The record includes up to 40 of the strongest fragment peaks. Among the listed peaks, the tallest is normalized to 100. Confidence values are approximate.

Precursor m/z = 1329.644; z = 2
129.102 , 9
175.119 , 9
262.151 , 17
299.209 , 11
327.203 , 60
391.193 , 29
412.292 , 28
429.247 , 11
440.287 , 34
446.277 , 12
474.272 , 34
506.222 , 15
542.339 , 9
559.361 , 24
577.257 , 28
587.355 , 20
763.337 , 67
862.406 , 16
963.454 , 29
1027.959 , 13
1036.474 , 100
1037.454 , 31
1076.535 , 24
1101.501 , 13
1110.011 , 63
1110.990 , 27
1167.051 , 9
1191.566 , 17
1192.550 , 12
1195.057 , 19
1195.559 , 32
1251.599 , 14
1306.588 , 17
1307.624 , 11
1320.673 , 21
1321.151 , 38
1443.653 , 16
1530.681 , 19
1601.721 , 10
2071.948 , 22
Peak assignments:
y1 +R 175.119
y2 +S 262.151
y3 +E 391.193
y4 +D 506.222
y5 +A 577.257
y6 +W 763.337
y7 +V 862.406
y8 +T 963.454
y9 +I 1076.535
y10 +D 1191.566
y11 +D 1306.588
y12 +H 1443.653
y13 +S 1530.681
y14 +A 1601.721
y19 2071.948
y19(2+) 1036.474
y20(2+) +F 1110.011
y22(2+) +GI 1195.057
y23(2+) +I 1251.599
b4 327.203
b5 +I 440.287
b6 +F 587.355
y19-17(2+) 1027.959
y20-17(2+) 1101.501
a2 129.102
a4 299.209
a5 412.292
a6 559.361
int(IFPA) 429.247
y22(2+) iso1 1195.559
Matches:
  GVIGIFPANSTASHDDITVWADESR (prob. 0.99)
Mods: none; Elemental formula: C116H176N32O40; Matched intensity: 79%; From protein: Methionine synthase (Amuc_1961, B2UNQ8); Protein positions: 1053-1077

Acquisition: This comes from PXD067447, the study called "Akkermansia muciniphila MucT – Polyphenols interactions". This sample is of Akkermansia muciniphila ATCC BAA-835 origin. Protein cleavage by trypsin. Mass spectrometer Orbitrap Exploris 480, fragmentation HCD.